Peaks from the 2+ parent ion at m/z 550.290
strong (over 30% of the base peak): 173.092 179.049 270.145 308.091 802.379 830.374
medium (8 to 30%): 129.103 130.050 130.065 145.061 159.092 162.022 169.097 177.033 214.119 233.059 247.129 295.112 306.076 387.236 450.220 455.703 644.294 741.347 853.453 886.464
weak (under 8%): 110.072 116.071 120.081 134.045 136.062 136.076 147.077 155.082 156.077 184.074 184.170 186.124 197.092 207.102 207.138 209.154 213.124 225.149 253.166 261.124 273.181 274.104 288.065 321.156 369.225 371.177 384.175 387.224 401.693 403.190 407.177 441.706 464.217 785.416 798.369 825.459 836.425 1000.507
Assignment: VNTDRPGLLD [90%]
Modifications: none; Calculated monoisotopic mass: 1098.5669 Da; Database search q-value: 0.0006; Source protein: Acyl-CoA-binding protein (Dbi, P31786); Residues: 40-49; Organism: Mus musculus; Measured neutral mass: 1098.565 Da
Fragment ions: 134.05 = y1, 186.12 = a2, 197.09 = b2-NH3, 214.12 = b2, 247.13 = y2, 785.42 = y7, 825.46 = a8, 836.43 = b8-NH3, 853.45 = b8, 886.46 = y8, 1000.51 = y9

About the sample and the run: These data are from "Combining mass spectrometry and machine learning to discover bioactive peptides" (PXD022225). Organism(s): Mus musculus. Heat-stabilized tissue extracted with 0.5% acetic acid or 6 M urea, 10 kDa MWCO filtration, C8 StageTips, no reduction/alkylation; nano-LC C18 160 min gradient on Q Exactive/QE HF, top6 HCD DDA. Digestion protocol: none (no protease). Fragmentation used: HCD.